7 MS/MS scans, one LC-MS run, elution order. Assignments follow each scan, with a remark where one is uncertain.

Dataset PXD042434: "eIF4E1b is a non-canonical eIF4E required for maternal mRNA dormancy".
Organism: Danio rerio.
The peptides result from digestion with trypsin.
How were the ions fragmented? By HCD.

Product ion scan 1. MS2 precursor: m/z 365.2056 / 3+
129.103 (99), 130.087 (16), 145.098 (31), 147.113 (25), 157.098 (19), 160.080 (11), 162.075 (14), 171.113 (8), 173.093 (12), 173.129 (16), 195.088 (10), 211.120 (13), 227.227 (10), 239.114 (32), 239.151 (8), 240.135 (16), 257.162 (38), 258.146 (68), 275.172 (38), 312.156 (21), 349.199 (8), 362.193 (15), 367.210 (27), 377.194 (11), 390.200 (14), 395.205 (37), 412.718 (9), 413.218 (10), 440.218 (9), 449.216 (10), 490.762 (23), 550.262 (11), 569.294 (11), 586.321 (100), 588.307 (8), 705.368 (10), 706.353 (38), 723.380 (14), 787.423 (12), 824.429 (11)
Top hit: IGVTHPVDQK (confidence 0.99)
Modifications: none
Backbone bonds with an ion: 8 of 9
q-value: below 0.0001
Assigned peaks: 129.103 [y1-H2O], 130.087 [y1-NH3], 147.113 [y1], 157.098 [int(GV)], 171.113 [b2], 211.120 [int(TH-CO)], 239.114 [int(TH)], 257.162 [y2-H2O], 258.146 [y2-NH3], 275.172 [y2], 312.156 [int(PVD)], 362.193 [y6++], 390.200 [y3], 395.205 [int(GVTH)], 412.718 [y7++], 440.218 [int(PVDQ)], 449.216 [int(HPVD)], 490.762 [y9++], 569.294 [y5-NH3], 586.321 [y5], 705.368 [y6-H2O], 706.353 [y6-NH3], 723.380 [y6], 824.429 [y7]

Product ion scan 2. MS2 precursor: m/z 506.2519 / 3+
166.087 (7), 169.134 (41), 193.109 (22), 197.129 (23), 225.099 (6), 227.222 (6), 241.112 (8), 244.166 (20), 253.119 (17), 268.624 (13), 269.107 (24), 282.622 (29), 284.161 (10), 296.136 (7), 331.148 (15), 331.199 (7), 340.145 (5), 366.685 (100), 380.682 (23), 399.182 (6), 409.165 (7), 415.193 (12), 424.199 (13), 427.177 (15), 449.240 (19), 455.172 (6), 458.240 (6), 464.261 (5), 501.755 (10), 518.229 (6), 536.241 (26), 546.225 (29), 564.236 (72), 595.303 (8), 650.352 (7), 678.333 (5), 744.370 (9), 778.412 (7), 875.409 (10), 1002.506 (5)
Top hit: SGQEISHQTAFSPK (confidence 0.90)
Modifications: none
Backbone bonds with an ion: 6 of 13
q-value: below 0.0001
Assigned peaks: 244.166 [y2], 331.199 [y3], 458.240 [y8++], 501.755 [y9++], 650.352 [y6], 678.333 [y12-NH3++], 778.412 [y7], 1002.506 [y9]

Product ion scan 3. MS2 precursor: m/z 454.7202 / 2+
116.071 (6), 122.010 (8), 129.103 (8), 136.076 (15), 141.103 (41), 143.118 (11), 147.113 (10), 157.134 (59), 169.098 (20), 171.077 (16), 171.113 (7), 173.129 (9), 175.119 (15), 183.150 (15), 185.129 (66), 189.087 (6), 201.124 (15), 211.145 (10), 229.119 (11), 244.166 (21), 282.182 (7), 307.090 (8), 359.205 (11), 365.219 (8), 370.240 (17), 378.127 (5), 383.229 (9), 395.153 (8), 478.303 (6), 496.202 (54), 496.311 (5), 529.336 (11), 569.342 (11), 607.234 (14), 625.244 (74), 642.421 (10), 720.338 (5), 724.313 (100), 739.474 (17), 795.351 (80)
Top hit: IAVETAC[+45.9877]R (confidence 0.90)
Assigned peaks: 143.118 [int(AV-CO)], 157.134 [a2], 171.113 [int(AV)], 175.119 [y1], 185.129 [b2], 201.124 [int(VE-CO)], 229.119 [int(VE)], 307.090 [y2-NH3], 378.127 [y3-NH3], 395.153 [y3], 496.202 [y4], 607.234 [y5-H2O], 625.244 [y5], 724.313 [y6], 795.351 [y7]

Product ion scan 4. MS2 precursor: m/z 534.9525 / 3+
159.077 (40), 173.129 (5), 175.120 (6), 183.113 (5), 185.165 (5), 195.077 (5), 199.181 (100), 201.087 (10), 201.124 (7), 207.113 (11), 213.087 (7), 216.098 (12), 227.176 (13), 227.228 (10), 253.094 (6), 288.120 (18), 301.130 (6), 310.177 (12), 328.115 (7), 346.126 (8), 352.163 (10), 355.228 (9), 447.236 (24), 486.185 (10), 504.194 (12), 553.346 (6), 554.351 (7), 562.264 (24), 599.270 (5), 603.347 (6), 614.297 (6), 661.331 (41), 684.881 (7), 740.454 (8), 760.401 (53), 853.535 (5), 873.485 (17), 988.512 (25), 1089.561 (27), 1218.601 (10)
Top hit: LISAETDIVVDHYK (confidence 0.99)
Modifications: none
Backbone bonds with an ion: 10 of 13
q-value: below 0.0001
Assigned peaks: 159.077 [int(SA)], 173.129 [int(IS-CO)], 183.113 [int(IS-H2O)], 199.181 [a2], 201.087 [int(AE)], 201.124 [int(IS)], 227.176 [b2], 253.094 [int(DH)], 288.120 [int(SAE)], 301.130 [int(HY)], 310.177 [y2], 328.115 [int(ETD-H2O)], 346.126 [int(ETD)], 352.163 [int(VDH)], 447.236 [y3], 562.264 [y4], 661.331 [y5], 760.401 [y6], 873.485 [y7], 988.512 [y8], 1089.561 [y9], 1218.601 [y10]

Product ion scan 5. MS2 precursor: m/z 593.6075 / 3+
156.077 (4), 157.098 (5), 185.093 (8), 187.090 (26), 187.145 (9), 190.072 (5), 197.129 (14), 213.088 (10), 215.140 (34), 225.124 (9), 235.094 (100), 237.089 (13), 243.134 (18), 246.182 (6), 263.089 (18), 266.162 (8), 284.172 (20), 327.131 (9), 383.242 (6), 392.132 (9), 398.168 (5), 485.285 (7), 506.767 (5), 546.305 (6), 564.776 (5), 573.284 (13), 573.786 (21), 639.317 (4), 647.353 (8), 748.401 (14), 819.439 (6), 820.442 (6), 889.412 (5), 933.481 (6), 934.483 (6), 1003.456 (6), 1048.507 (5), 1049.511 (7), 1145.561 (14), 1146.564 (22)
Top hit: C[+45.9877]IELEPDNATTYVHK (confidence 0.90)
Assigned peaks: 185.093 [int(PD-CO)], 213.088 [int(PD)], 215.140 [int(IE-CO)], 225.124 [int(IE-H2O)], 235.094 [a2], 243.134 [int(IE)], 263.089 [b2], 266.162 [y2-H2O], 284.172 [y2], 327.131 [int(PDN)], 383.242 [y3], 392.132 [b3], 398.168 [int(PDNA)], 546.305 [y4], 564.776 [y10-NH3++], 573.284 [y10++], 647.353 [y5], 748.401 [y6], 819.439 [y7], 820.442 [y7 13C], 933.481 [y8], 934.483 [y8 13C], 1048.507 [y9], 1145.561 [y10]

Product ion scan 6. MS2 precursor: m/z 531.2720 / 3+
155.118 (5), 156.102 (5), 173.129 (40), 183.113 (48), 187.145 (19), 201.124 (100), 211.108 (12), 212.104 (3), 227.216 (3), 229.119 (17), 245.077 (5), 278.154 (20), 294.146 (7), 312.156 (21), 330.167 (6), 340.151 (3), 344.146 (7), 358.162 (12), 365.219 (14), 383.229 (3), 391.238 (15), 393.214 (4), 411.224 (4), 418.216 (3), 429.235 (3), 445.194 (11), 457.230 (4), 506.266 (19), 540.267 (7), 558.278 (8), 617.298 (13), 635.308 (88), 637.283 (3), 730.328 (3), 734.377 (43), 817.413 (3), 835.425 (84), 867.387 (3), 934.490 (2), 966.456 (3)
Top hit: TLPNTVVHAISC[+45.9877]YK (confidence 0.60)
Assigned peaks: 187.145 [a2], 730.328 [y6], 867.387 [y7], 966.456 [y8]

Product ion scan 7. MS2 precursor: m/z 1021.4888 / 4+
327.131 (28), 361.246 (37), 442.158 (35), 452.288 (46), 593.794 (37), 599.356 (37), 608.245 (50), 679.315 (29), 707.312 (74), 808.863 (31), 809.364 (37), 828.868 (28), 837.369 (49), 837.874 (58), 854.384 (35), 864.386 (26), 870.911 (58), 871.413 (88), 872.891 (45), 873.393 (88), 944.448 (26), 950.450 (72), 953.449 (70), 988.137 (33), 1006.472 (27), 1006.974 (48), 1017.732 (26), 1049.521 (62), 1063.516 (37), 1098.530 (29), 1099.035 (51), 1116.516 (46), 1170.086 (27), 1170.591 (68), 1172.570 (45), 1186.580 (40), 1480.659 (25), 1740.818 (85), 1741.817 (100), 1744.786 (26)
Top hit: SGPNDHVFVYFTDHGAPGLLAFPNDDLHVDDLMDTIK (confidence 0.90)
Modifications: none
Backbone bonds with an ion: 15 of 36
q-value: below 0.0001
Assigned peaks: 327.131 [int(PND)], 361.246 [y3], 442.158 [int(PNDD)], 452.288 [int(PGLLA)], 593.794 [y10++], 599.356 [int(PGLLAF)], 608.245 [b6], 679.315 [a7], 707.312 [b7], 808.863 [b14++], 809.364 [b14++ 13C], 837.369 [b15++], 837.874 [b15++ 13C], 854.384 [b8], 864.386 [b16-NH3++], 870.911 [y15++], 871.413 [y15++ 13C], 872.891 [b16++], 873.393 [b16++ 13C], 944.448 [y16++], 950.450 [y8], 953.449 [b9], 1006.472 [b19++], 1006.974 [b19++ 13C], 1049.521 [y9], 1098.530 [b21++], 1099.035 [b21++ 13C], 1116.516 [b10], 1170.086 [y21++], 1170.591 [y21++ 13C], 1186.580 [y10], 1740.818 [y15], 1741.817 [y15 13C], 1744.786 [b16]